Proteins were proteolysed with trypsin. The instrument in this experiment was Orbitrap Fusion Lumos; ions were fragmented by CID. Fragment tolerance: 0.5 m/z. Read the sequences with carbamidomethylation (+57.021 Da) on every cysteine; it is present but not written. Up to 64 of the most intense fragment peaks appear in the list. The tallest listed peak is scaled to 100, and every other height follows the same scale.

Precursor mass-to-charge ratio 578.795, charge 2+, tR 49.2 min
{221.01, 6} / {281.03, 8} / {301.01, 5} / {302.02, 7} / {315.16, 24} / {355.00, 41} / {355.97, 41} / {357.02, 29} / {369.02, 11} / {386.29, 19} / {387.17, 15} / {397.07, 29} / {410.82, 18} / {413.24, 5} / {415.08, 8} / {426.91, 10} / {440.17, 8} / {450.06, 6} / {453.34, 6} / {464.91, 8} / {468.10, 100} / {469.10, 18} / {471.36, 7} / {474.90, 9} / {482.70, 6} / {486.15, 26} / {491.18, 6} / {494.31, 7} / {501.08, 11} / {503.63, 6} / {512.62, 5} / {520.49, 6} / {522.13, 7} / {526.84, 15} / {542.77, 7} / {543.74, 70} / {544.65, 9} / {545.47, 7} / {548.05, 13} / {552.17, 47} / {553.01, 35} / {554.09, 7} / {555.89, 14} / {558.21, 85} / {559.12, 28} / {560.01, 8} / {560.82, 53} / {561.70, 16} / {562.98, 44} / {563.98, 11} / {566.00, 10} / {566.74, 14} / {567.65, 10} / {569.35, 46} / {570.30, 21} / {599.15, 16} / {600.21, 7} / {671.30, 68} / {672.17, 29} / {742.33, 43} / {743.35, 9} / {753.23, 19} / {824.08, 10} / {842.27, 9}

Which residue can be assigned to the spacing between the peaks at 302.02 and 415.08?
That is a gap of 113.06, so it matches leucine or isoleucine (L/I) (residue mass 113.08).

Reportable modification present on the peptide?
None.

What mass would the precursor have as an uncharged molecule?
The m/z less the proton mass (1.00728), all multiplied by 2, is 1155.575 Da.

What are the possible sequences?
EGDLALGDAPAK
Est. probability: 99%

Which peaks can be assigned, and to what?
* 468.10 = b5-H2O
* 558.21 = y6
* 671.30 = y7
* 742.33 = y8
* 672.17 = y7 M+1
* 397.07 = b4-H2O
* 559.12 = y6 M+1
* 486.15 = b5
* 315.16 = y3
* 386.29 = y4
* 753.23 = b8-H2O
* 469.10 = b5-H2O M+1
* 599.15 = b6
* 501.08 = y5
* 842.27 = b9
* 743.35 = y8 M+1
* 415.08 = b4
* 302.02 = b3
* 600.21 = b6 M+1

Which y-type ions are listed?
y3, y4, y5, y6, y7 and y8.

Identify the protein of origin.
Uncharacterized protein (PMACD_LOCUS13961, A0A821X122, Pieris macdunnoughi), residues 356 to 367.